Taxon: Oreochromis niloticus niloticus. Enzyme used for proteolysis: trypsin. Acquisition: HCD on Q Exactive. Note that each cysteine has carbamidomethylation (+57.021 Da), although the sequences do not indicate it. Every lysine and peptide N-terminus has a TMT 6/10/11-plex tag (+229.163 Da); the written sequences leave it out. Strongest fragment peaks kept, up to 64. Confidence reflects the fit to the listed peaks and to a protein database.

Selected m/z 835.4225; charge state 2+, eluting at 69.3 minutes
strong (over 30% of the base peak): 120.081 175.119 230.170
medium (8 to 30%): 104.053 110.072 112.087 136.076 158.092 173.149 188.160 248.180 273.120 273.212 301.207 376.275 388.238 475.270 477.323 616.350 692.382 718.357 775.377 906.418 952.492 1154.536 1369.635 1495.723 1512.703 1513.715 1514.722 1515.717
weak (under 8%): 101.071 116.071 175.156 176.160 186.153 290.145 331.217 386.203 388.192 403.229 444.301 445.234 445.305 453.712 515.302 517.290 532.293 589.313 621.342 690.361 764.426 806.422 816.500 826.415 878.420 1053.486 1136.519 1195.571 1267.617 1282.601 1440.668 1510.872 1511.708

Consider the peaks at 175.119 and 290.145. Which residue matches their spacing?
Gap: 115.026 | Match: aspartate (D) | Residue mass: 115.027

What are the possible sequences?
ASSGGEGMFTILDR (confidence 0.99)

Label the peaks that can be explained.
104.053 -> immonium M, 112.087 -> immonium R-17, 120.081 -> immonium F, 158.092 -> y1-17, 175.119 -> y1, 230.170 -> intact tag, 273.120 -> y2-17, 273.212 -> a1, 290.145 -> y2, 301.207 -> b1, 386.203 -> y3-17, 388.238 -> b2, 403.229 -> y3, 475.270 -> b3, 532.293 -> b4, 589.313 -> b5, 690.361 -> a6, 718.357 -> b6, 764.426 -> y6, 775.377 -> b7, 826.415 -> p-18(2+), 878.420 -> a8, 906.418 -> b8, 952.492 -> y8, 1053.486 -> b9, 1136.519 -> b10-18, 1154.536 -> b10, 1195.571 -> y11, 1267.617 -> b11, 1282.601 -> y12, 1369.635 -> y13, 1495.723 -> b13

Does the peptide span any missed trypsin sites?
None were missed.

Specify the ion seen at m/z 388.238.
That's b2 at m/z 388.238, in other words the first 2 residues (AS), charge 1+.

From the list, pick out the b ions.
b1, b2, b3, b4, b5, b6, b7, b8, b9, b10, b11 and b13.